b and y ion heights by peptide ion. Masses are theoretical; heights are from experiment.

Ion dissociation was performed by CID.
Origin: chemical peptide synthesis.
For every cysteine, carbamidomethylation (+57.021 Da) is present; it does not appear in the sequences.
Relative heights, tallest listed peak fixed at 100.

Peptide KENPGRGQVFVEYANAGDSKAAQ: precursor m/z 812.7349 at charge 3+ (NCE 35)
* 258.14: 1 "b2"
* 263.63: 1 "b5++"
* 289.15: 1 "y3"
* 310.16: 1 "y6++"
* 341.69: 1 "b6++"
* 370.20: 1 "b7++"
* 372.19: 2 "b3"
* 374.19: 1 "y8++"
* 417.25: 2 "y4"
* 431.21: 1 "y9++"
* 434.23: 1 "b8++"
* 469.24: 3 "b4"
* 483.76: 5 "b9++"
* 504.28: 16 "y5"
* 526.26: 1 "b5"
* 548.26: 2 "y11++"
* 557.29: 10 "b10++"
* 606.83: 26 "b11++"
* 612.78: 1 "y12++"
* 619.30: 5 "y6"
* 662.31: 2 "y13++"
* 671.35: 22 "b12++"
* 676.33: 42 "y7"
* 682.36: 5 "b6"
* 735.85: 4 "y14++"
* 739.38: 12 "b7"
* 747.36: 18 "y8"
* 752.88: 28 "b13++"
* 785.38: 9 "y15++"
* 788.40: 59 "b14++"
* 845.42: 30 "b15++"
* 849.41: 1 "y16++"
* 861.41: 26 "y9"
* 867.44: 4 "b8"
* 880.94: 62 "b16++"
* 909.45: 8 "b17++"
* 932.44: 18 "y10"
* 966.51: 6 "b9"
* 966.96: 47 "b18++"
* 984.48: 3 "y19++"
* 1010.48: 13 "b19++"
* 1033.01: 14 "y20++"
* 1074.53: 15 "b20++"
* 1090.03: 20 "y21++"
* 1095.51: 11 "y11"
* 1110.05: 17 "b21++"
* 1113.58: 4 "b10"
* 1145.56: 100 "b22++"
* 1154.55: 23 "y22++"
* 1212.65: 4 "b11"
* 1224.55: 7 "y12"
* 1323.62: 4 "y13"
* 1341.69: 4 "b12"
* 1470.69: 1 "y14"
* 1504.75: 1 "b13"
* 1569.75: 1 "y15"
* 1575.79: 1 "b14"
* 1760.87: 1 "b16"

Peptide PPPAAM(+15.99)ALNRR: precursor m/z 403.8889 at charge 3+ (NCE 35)
* 166.11: 1 "y2++"
* 175.12: 2 "y1"
* 195.11: 6 "b2"
* 292.17: 1 "b3"
* 315.20: 1 "y5++"
* 331.22: 1 "y2"
* 363.20: 1 "b4"
* 388.71: 2 "y6++"
* 424.23: 3 "y7++"
* 434.24: 1 "b5"
* 445.26: 1 "y3"
* 459.75: 5 "y8++"
* 508.28: 100 "y9++"
* 518.27: 2 "b10++"
* 556.80: 70 "y10++"
* 581.28: 1 "b6"
* 629.38: 1 "y5"
* 652.31: 1 "b7"
* 765.40: 1 "b8"
* 776.42: 1 "y6"
* 1015.55: 1 "y9"

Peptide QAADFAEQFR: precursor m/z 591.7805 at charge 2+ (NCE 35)
* 175.12: 6 "y1"
* 200.10: 6 "b2"
* 271.14: 5 "b3"
* 322.19: 34 "y2"
* 386.17: 4 "b4"
* 399.20: 4 "y6++"
* 450.25: 49 "y3"
* 456.71: 8 "y7++"
* 492.23: 8 "y8++"
* 527.75: 3 "y9++"
* 533.24: 7 "b5"
* 579.29: 71 "y4"
* 604.27: 3 "b6"
* 650.33: 100 "y5"
* 733.32: 4 "b7"
* 797.39: 53 "y6"
* 861.37: 4 "b8"
* 912.42: 22 "y7"
* 983.46: 29 "y8"
* 1008.44: 4 "b9"
* 1054.50: 2 "y9"

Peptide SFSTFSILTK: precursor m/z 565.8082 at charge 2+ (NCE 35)
* 235.11: 25 "b2"
* 248.16: 6 "y2"
* 322.14: 5 "b3"
* 354.72: 1 "y6++"
* 361.24: 8 "y3"
* 405.24: 9 "y7++"
* 423.19: 3 "b4"
* 448.76: 3 "y8++"
* 474.33: 5 "y4"
* 522.29: 2 "y9++"
* 561.36: 3 "y5"
* 570.26: 1 "b5"
* 657.29: 2 "b6"
* 708.43: 19 "y6"
* 770.37: 2 "b7"
* 809.48: 14 "y7"
* 883.46: 3 "b8"
* 896.51: 100 "y8"
* 984.50: 3 "b9"
* 1043.58: 1 "y9"

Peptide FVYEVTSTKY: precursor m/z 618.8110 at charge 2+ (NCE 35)
* 182.08: 18 "y1"
* 247.14: 27 "b2"
* 300.16: 1 "y5++"
* 310.18: 8 "y2"
* 410.21: 8 "b3"
* 411.22: 6 "y3"
* 414.21: 1 "y7++"
* 495.74: 14 "y8++"
* 498.26: 18 "y4"
* 528.27: 35 "b9++"
* 539.25: 18 "b4"
* 545.28: 1 "y9++"
* 599.30: 30 "y5"
* 638.32: 45 "b5"
* 698.37: 18 "y6"
* 739.37: 26 "b6"
* 826.40: 5 "b7"
* 827.41: 20 "y7"
* 927.45: 31 "b8"
* 990.48: 87 "y8"
* 1055.54: 100 "b9"
* 1089.55: 1 "y9"

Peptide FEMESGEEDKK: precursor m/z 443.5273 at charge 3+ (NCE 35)
* 138.11: 1 "y2++"
* 147.11: 1 "y1"
* 195.62: 1 "y3++"
* 260.14: 1 "y4++"
* 275.21: 7 "y2"
* 277.12: 18 "b2"
* 324.66: 1 "y5++"
* 353.17: 1 "y6++"
* 390.23: 1 "y3"
* 396.69: 7 "y7++"
* 408.16: 2 "b3"
* 461.21: 4 "y8++"
* 519.28: 4 "y4"
* 526.73: 100 "y9++"
* 537.20: 2 "b4"
* 591.25: 20 "y10++"
* 591.73: 20 "b10++"
* 624.23: 1 "b5"
* 648.32: 1 "y5"
* 681.25: 1 "b6"
* 705.34: 1 "y6"
* 792.37: 4 "y7"
* 810.30: 1 "b7"
* 921.42: 1 "y8"
* 939.34: 1 "b8"
* 1054.37: 2 "b9"

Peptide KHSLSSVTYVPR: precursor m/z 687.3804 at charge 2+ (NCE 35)
* 266.16: 4 "b2"
* 272.17: 4 "y2"
* 353.19: 3 "b3"
* 370.21: 1 "b7++"
* 371.24: 4 "y3"
* 411.23: 3 "y7++"
* 466.28: 3 "b4"
* 502.26: 3 "b9++"
* 511.29: 1 "y9++"
* 534.30: 4 "y4"
* 553.31: 2 "b5"
* 600.32: 2 "b11++"
* 623.33: 100 "y11++"
* 635.35: 8 "y5"
* 640.34: 3 "b6"
* 734.42: 3 "y6"
* 739.41: 3 "b7"
* 821.45: 5 "y7"
* 840.46: 2 "b8"
* 908.48: 12 "y8"
* 1003.52: 4 "b9"
* 1021.57: 9 "y9"
* 1102.59: 4 "b10"
* 1108.60: 19 "y10"
* 1199.64: 5 "b11"
* 1245.66: 2 "y11"

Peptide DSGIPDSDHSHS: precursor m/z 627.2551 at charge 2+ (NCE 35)
* 203.07: 1 "b2"
* 243.11: 1 "y2"
* 260.09: 6 "b3"
* 330.14: 1 "y3"
* 335.13: 1 "y6++"
* 373.17: 15 "b4"
* 392.65: 1 "y7++"
* 441.17: 14 "y8++"
* 462.69: 1 "b9++"
* 467.20: 1 "y4"
* 470.22: 1 "b5"
* 497.71: 1 "y9++"
* 526.23: 5 "y10++"
* 569.74: 9 "y11++"
* 574.73: 5 "b11++"
* 582.23: 1 "y5"
* 585.25: 1 "b6"
* 669.26: 3 "y6"
* 672.28: 1 "b7"
* 784.29: 1 "y7"
* 787.31: 1 "b8"
* 881.34: 100 "y8"
* 924.37: 1 "b9"
* 994.42: 1 "y9"
* 1011.40: 1 "b10"
* 1051.44: 1 "y10"
* 1148.46: 1 "b11"

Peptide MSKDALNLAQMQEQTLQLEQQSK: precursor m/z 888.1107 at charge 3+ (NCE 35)
* 267.12: 1 "b5++"
* 347.17: 1 "b3"
* 362.20: 9 "y3"
* 437.23: 1 "b8++"
* 462.20: 2 "b4"
* 487.27: 2 "y8++"
* 490.26: 26 "y4"
* 533.24: 3 "b5"
* 536.78: 3 "b10++"
* 537.79: 2 "y9++"
* 602.30: 11 "b11++"
* 619.30: 58 "y5"
* 646.32: 16 "b6"
* 666.33: 10 "b12++"
* 666.34: 10 "y11++"
* 730.37: 18 "y12++"
* 730.85: 18 "b13++"
* 732.39: 66 "y6"
* 760.37: 11 "b7"
* 794.88: 17 "b14++"
* 795.89: 30 "y13++"
* 845.40: 30 "b15++"
* 859.92: 14 "y14++"
* 860.45: 100 "y7"
* 873.45: 26 "b8"
* 901.94: 12 "b16++"
* 944.49: 23 "b9"
* 951.98: 15 "y16++"
* 965.97: 33 "b17++"
* 973.53: 43 "y8"
* 1009.00: 16 "y17++"
* 1022.51: 28 "b18++"
* 1065.55: 5 "y18++"
* 1072.55: 21 "b10"
* 1074.58: 34 "y9"
* 1087.04: 43 "b19++"
* 1151.06: 22 "b20++"
* 1158.58: 4 "y20++"
* 1202.64: 23 "y10"
* 1203.59: 22 "b11"
* 1215.09: 15 "b21++"
* 1222.63: 2 "y21++"
* 1258.61: 27 "b22++"
* 1266.14: 1 "y22++"
* 1331.64: 23 "b12"
* 1331.68: 23 "y11"
* 1459.74: 5 "y12"
* 1460.69: 6 "b13"
* 1588.75: 1 "b14"
* 1590.78: 3 "y13"
* 1689.79: 1 "b15"
* 1718.84: 2 "y14"
* 1802.88: 1 "b16"

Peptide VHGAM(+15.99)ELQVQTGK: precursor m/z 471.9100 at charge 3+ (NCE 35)
* 147.11: 1 "y1"
* 183.10: 1 "b4++"
* 204.13: 2 "y2"
* 217.12: 1 "y4++"
* 237.13: 1 "b2"
* 256.62: 1 "b5++"
* 266.66: 5 "y5++"
* 294.16: 1 "b3"
* 305.18: 9 "y3"
* 321.14: 6 "b6++"
* 330.69: 7 "y6++"
* 377.68: 100 "b7++"
* 387.23: 5 "y7++"
* 433.24: 30 "y4"
* 441.71: 1 "b8++"
* 451.75: 2 "y8++"
* 491.24: 14 "b9++"
* 512.23: 3 "b5"
* 525.27: 1 "y9++"
* 532.31: 47 "y5"
* 555.27: 13 "b10++"
* 560.79: 1 "y10++"
* 589.30: 3 "y11++"
* 605.80: 7 "b11++"
* 634.31: 2 "b12++"
* 641.27: 24 "b6"
* 660.37: 80 "y6"
* 754.36: 7 "b7"
* 773.45: 1 "y7"
* 882.41: 5 "b8"
* 902.49: 1 "y8"
* 981.48: 1 "b9"
* 1109.54: 1 "b10"